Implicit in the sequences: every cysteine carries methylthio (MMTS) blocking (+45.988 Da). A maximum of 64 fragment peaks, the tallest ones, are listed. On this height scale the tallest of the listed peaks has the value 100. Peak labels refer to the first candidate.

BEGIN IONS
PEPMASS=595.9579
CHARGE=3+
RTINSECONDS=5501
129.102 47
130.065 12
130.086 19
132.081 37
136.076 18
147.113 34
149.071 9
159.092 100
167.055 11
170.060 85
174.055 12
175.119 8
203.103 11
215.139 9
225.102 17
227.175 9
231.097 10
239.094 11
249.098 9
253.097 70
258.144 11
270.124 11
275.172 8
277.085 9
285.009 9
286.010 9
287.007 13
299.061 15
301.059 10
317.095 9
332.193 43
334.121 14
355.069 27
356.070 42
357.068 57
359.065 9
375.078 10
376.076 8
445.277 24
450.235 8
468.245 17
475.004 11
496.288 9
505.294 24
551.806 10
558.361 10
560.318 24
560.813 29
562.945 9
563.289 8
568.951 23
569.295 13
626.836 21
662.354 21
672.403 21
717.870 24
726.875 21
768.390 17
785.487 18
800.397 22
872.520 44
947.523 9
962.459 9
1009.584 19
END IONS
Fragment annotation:
mz,ion
129.102,y_1-H2O
130.086,y_1-NH3
147.113,y_1
159.092,W immonium
227.175,IL internal
258.144,y_2-NH3
270.124,b_2-CH4SO
275.172,y_2
277.085,M[Oxidation]E internal
332.193,y_3
334.121,b_2
445.277,y_4
496.288,y_9-H2O^2+
505.294,y_9^2+
558.361,y_5
560.318,y_10-H2O^2+
560.813,y_10-NH3^2+
626.836,y_11^2+
662.354,y_12^2+
672.403,y_6
717.870,y_13-H2O^2+
726.875,y_13^2+
768.390,y_14-CH4SO^2+
785.487,y_7
800.397,y_14^2+
872.520,y_8
1009.584,y_9
ID: WM[Oxidation]EAN[Deamidated]QHSLNILGQK - moderate, 80% / WM[Oxidation]EANQ[Deamidated]HSLNILGQK - very low, 15%
The site of the modification is ambiguous.
Protein: RNA-binding protein 10 (RBM10, P98175) | Precursor neutral mass: 1784.852 Da

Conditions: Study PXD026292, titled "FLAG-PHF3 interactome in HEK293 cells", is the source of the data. The biological source of the sample is Homo sapiens. Sample details: strain: HEK293T; material: cells (anti-FLAG immunoprecipitate); time: 48 h after transfection. Proteolytic enzyme: trypsin. Spectra from Q Exactive, fragmentation method HCD.